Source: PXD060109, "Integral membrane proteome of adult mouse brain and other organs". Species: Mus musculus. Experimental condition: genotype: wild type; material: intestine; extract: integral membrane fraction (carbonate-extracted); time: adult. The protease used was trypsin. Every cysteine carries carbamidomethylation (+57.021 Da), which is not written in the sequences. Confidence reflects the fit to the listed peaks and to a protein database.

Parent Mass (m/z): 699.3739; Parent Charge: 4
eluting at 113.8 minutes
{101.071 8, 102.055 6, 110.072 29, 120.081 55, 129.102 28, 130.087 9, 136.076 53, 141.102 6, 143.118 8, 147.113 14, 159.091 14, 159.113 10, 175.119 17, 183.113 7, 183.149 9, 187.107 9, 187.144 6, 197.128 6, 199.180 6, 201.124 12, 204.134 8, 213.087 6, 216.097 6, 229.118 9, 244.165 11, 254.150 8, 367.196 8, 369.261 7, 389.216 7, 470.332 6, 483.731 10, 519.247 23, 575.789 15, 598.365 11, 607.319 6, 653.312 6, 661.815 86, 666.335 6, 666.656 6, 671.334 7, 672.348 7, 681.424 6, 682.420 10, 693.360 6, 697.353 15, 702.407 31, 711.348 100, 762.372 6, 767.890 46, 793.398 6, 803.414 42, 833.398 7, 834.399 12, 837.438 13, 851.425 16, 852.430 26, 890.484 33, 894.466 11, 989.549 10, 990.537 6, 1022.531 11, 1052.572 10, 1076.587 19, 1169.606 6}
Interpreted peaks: 147.113: y1 +K; 702.407: y6; 890.484: y8 +ST; 989.549: y9 +V; 1076.587: y10 +S; 837.438: y24+++; 483.731: b9++; 519.247: b10++ +A; 575.789: b11++ +I; 661.815: b13++ +GD; 711.348: b14++ +V; 767.890: b15++ +L; 803.414: b16++ +A; 129.102: y1-H2O; 130.087: y1-NH3; 851.425: b17-NH3++; 894.466: b18-H2O++; 159.113: internal SV-CO; 183.113: internal LS-H2O; 187.107: internal SV; 201.124: internal LS; 102.055: Imm-E; 110.072: Imm-H; 120.081: Imm-F
Matches:
* RGANPGFHEAIGDVLALSVSTPAHLHK | near certain, 99%
PTMs: none
Chemical formula: C124H196N38O36
Calculated mass: 2793.4674 Da
Precursor mass error: -0.3 ppm
Explained intensity: 62%
Backbone bonds with an ion: 13 of 26
From protein: Angiotensin-converting enzyme (Ace, P09470)
Neutral mass: 2793.466 Da